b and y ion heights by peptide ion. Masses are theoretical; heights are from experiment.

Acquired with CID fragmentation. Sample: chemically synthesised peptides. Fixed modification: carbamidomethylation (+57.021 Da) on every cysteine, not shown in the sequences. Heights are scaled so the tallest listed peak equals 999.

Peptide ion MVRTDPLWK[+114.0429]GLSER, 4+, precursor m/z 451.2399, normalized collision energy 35
175.119, Intensität 40 y(1); 196.100, Intensität 20 y(3)^2; 231.116, Intensität 50 b(2); 244.636, Intensität 10 b(4)^2; 252.642, Intensität 40 y(4)^2;
281.153, Intensität 10 y(5)^2; 302.150, Intensität 370 b(5)^2; 304.162, Intensität 50 y(2); 330.510, Intensität 80 y(7)^3; 350.676, Intensität 200 b(6)^2;
368.205, Intensität 20 y(8)^3; 387.217, Intensität 10 b(3); 391.194, Intensität 450 y(3); 400.556, Intensität 290 y(9)^3; 402.222, Intensität 260 y(6)^2;
407.218, Intensität 190 b(7)^2; 414.553, Intensität 160 b(9)^3; 433.561, Intensität 130 b(10)^3; 471.255, Intensität 80 b(11)^3; 472.581, Intensität 160 y(11)^3;
488.265, Intensität 40 b(4); 495.262, Intensität 999 y(7)^2; 500.258, Intensität 120 b(8)^2; 504.278, Intensität 100 y(4); 524.615, Intensität 210 y(12)^3;
543.280, Intensität 50 b(13)^3; 551.804, Intensität 80 y(8)^2; 557.637, Intensität 849 y(13)^3; 561.299, Intensität 330 y(5); 600.330, Intensität 769 y(9)^2;
603.292, Intensität 200 b(5); 621.327, Intensität 30 b(9)^2; 649.837, Intensität 30 b(10)^2; 657.844, Intensität 10 y(10)^2; 700.345, Intensität 210 b(6);
706.379, Intensität 30 b(11)^2; 803.437, Intensität 20 y(6); 813.429, Intensität 80 b(7); 814.417, Intensität 30 b(13)^2; 999.508, Intensität 20 b(8)

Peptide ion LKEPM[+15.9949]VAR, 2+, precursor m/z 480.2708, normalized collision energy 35
175.119, Intensität 100 y(1); 242.186, Intensität 370 b(2); 246.156, Intensität 40 y(2); 295.160, Intensität 10 y(5)^2; 345.224, Intensität 30 y(3);
357.696, Intensität 10 b(6)^2; 359.681, Intensität 10 y(6)^2; 371.229, Intensität 519 b(3); 393.215, Intensität 20 b(7)^2; 423.729, Intensität 300 y(7)^2;
468.282, Intensität 30 b(4); 589.313, Intensität 979 y(5); 615.317, Intensität 10 b(5); 714.385, Intensität 30 b(6); 718.355, Intensität 999 y(6);
785.423, Intensität 40 b(7)

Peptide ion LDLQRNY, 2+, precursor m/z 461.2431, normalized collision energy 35
182.081, Intensität 80 y(1); 229.118, Intensität 250 b(2); 296.124, Intensität 80 y(2); 342.202, Intensität 90 b(3); 347.188, Intensität 300 y(5)^2;
370.706, Intensität 120 b(6)^2; 404.701, Intensität 20 y(6)^2; 452.225, Intensität 999 y(3); 470.261, Intensität 30 b(4); 580.284, Intensität 300 y(4);
626.362, Intensität 90 b(5); 693.368, Intensität 559 y(5); 740.405, Intensität 150 b(6); 808.395, Intensität 110 y(6)

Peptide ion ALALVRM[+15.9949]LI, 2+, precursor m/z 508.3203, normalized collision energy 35
185.128, Intensität 232 b(2); 245.186, Intensität 145 y(2); 256.166, Intensität 348 b(3); 324.199, Intensität 29 y(5)^2; 369.250, Intensität 290 b(4);
380.741, Intensität 58 y(6)^2; 386.231, Intensität 536 b(7)^2; 392.221, Intensität 87 y(3); 416.260, Intensität 304 y(7)^2; 442.773, Intensität 999 b(8)^2;
468.318, Intensität 348 b(5); 472.802, Intensität 43 y(8)^2; 548.323, Intensität 608 y(4); 624.419, Intensität 87 b(6); 647.391, Intensität 753 y(5);
760.475, Intensität 376 y(6); 771.455, Intensität 449 b(7); 831.512, Intensität 550 y(7); 884.539, Intensität 290 b(8)

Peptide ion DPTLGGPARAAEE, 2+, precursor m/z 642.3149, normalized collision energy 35
213.087, Intensität 20 b(2); 277.103, Intensität 40 y(2); 314.135, Intensität 120 b(3); 348.140, Intensität 20 y(3); 419.177, Intensität 40 y(4);
427.219, Intensität 120 b(4); 429.209, Intensität 10 y(9)^2; 433.230, Intensität 20 b(9)^2; 468.749, Intensität 30 b(10)^2; 484.240, Intensität 180 b(5);
485.751, Intensität 40 y(10)^2; 504.267, Intensität 140 b(11)^2; 536.275, Intensität 70 y(11)^2; 541.262, Intensität 150 b(6); 568.788, Intensität 909 b(12)^2;
575.278, Intensität 100 y(5); 584.801, Intensität 90 y(12)^2; 709.352, Intensität 50 b(8); 743.368, Intensität 210 y(7); 800.390, Intensität 300 y(8);
857.411, Intensität 999 y(9); 865.453, Intensität 100 b(9); 936.490, Intensität 80 b(10); 970.495, Intensität 140 y(10); 1007.527, Intensität 280 b(11);
1071.543, Intensität 30 y(11); 1136.569, Intensität 80 b(12)

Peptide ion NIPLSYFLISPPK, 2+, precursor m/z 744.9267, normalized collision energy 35
228.134, Intensität 30 b(2); 244.166, Intensität 20 y(2); 341.218, Intensität 260 y(3); 428.250, Intensität 90 y(4); 541.334, Intensität 10 y(5);
631.363, Intensität 999 y(11)^2; 688.366, Intensität 10 b(6); 801.487, Intensität 10 y(7); 964.550, Intensität 20 y(8); 1051.582, Intensität 20 y(9);
1061.603, Intensität 80 b(9); 1148.635, Intensität 360 b(10); 1261.719, Intensität 440 y(11)

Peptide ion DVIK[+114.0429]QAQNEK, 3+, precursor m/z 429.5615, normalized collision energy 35
215.103, Intensität 110 b(2); 328.187, Intensität 20 b(3); 349.695, Intensität 20 b(5)^2; 359.180, Intensität 20 y(6)^2; 385.214, Intensität 20 b(6)^2;
390.198, Intensität 10 y(3); 480.249, Intensität 150 y(7)^2; 518.257, Intensität 30 y(4); 536.791, Intensität 999 y(8)^2; 570.325, Intensität 10 b(4);
589.294, Intensität 30 y(5)

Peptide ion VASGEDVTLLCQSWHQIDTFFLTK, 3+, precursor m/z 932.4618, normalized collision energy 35
444.209, Intensität 20 b(5); 492.774, Intensität 40 y(8)^2; 508.313, Intensität 30 y(4); 559.236, Intensität 40 b(6); 625.332, Intensität 80 y(10)^2;
655.381, Intensität 20 y(5); 658.304, Intensität 70 b(7); 718.372, Intensität 70 y(11)^2; 756.429, Intensität 90 y(6); 759.352, Intensität 30 b(8);
761.888, Intensität 70 y(12)^2; 825.917, Intensität 40 y(13)^2; 842.393, Intensität 50 b(15)^2; 871.456, Intensität 120 y(7); 872.436, Intensität 100 b(9);
905.933, Intensität 549 y(14)^2; 962.475, Intensität 509 y(15)^2; 984.540, Intensität 50 y(8); 985.520, Intensität 60 b(10); 1019.017, Intensität 360 y(16)^2;
1020.478, Intensität 130 b(18)^2; 1069.541, Intensität 999 y(17)^2; 1071.002, Intensität 410 b(19)^2; 1112.599, Intensität 50 y(9); 1119.075, Intensität 280 y(18)^2;
1144.536, Intensität 30 b(20)^2; 1145.551, Intensität 30 b(11); 1176.588, Intensität 549 y(19)^2; 1218.070, Intensität 10 b(21)^2; 1241.110, Intensität 170 y(20)^2;
1249.658, Intensität 30 y(10); 1269.620, Intensität 280 y(21)^2; 1273.609, Intensität 20 b(12); 1274.612, Intensität 40 b(22)^2; 1313.136, Intensität 919 y(22)^2;
1325.136, Intensität 10 b(23)^2

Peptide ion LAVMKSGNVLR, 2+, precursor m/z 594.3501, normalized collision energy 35
175.119, Intensität 30 y(1); 185.128, Intensität 80 b(2); 272.170, Intensität 20 b(5)^2; 284.197, Intensität 290 b(3); 288.203, Intensität 40 y(2);
387.271, Intensität 180 y(3); 415.237, Intensität 100 b(4); 452.755, Intensität 150 y(8)^2; 501.314, Intensität 60 y(4); 502.289, Intensität 589 y(9)^2;
507.294, Intensität 30 b(10)^2; 537.808, Intensität 180 y(10)^2; 543.332, Intensität 60 b(5); 558.336, Intensität 260 y(5); 630.364, Intensität 100 b(6);
645.368, Intensität 999 y(6); 687.386, Intensität 20 b(7); 773.463, Intensität 549 y(7); 801.429, Intensität 20 b(8); 900.497, Intensität 30 b(9);
904.503, Intensität 350 y(8); 1003.572, Intensität 50 y(9); 1013.581, Intensität 80 b(10)

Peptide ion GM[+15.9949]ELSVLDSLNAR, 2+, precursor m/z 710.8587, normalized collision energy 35
205.064, Intensität 30 b(2); 246.156, Intensität 40 y(2); 334.107, Intensität 110 b(3); 360.199, Intensität 190 y(3); 447.191, Intensität 190 b(4);
473.283, Intensität 110 y(4); 534.223, Intensität 120 b(5); 560.315, Intensität 370 y(5); 608.830, Intensität 40 y(11)^2; 633.291, Intensität 290 b(6);
675.342, Intensität 779 y(6); 682.348, Intensität 50 y(12)^2; 746.375, Intensität 170 b(7); 788.426, Intensität 999 y(7); 861.402, Intensität 140 b(8);
887.495, Intensität 370 y(8); 948.434, Intensität 50 b(9); 974.527, Intensität 699 y(9); 1061.518, Intensität 100 b(10); 1087.611, Intensität 130 y(10);
1175.561, Intensität 40 b(11); 1216.653, Intensität 100 y(11); 1246.598, Intensität 40 b(12)

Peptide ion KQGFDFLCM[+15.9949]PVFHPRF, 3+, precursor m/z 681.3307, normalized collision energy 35
257.161, Intensität 20 b(2); 278.653, Intensität 30 y(4)^2; 322.187, Intensität 10 y(2); 352.187, Intensität 30 y(5)^2; 401.722, Intensität 20 y(6)^2;
418.719, Intensität 10 b(7)^2; 419.240, Intensität 210 y(3); 450.248, Intensität 120 y(7)^2; 461.251, Intensität 20 b(4); 498.734, Intensität 70 b(8)^2;
523.766, Intensität 70 y(8)^2; 556.299, Intensität 160 y(4); 572.252, Intensität 60 b(9)^2; 576.278, Intensität 70 b(5); 603.781, Intensität 70 y(9)^2;
620.778, Intensität 30 b(10)^2; 660.323, Intensität 999 y(10)^2; 670.312, Intensität 50 b(11)^2; 703.367, Intensität 290 y(5); 723.346, Intensität 60 b(6);
733.857, Intensität 110 y(11)^2; 743.846, Intensität 20 b(12)^2; 791.371, Intensität 40 y(12)^2; 802.436, Intensität 80 y(6); 812.376, Intensität 160 b(13)^2;
836.430, Intensität 110 b(7); 864.905, Intensität 20 y(13)^2; 893.416, Intensität 200 y(14)^2; 899.489, Intensität 450 y(7); 938.953, Intensität 40 b(15)^2;
957.445, Intensität 230 y(15)^2; 996.461, Intensität 70 b(8); 1046.524, Intensität 40 y(8); 1143.496, Intensität 80 b(9); 1206.555, Intensität 20 y(9);
1339.617, Intensität 10 b(11)

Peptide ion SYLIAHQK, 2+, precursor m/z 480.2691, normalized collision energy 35
147.113, Intensität 20 y(1); 251.103, Intensität 589 b(2); 275.171, Intensität 180 y(2); 355.221, Intensität 549 y(6)^2; 364.187, Intensität 579 b(3);
412.230, Intensität 220 y(3); 436.753, Intensität 90 y(7)^2; 483.267, Intensität 30 y(4); 548.308, Intensität 60 b(5); 596.352, Intensität 879 y(5);
685.367, Intensität 280 b(6); 709.436, Intensität 999 y(6); 813.425, Intensität 80 b(7)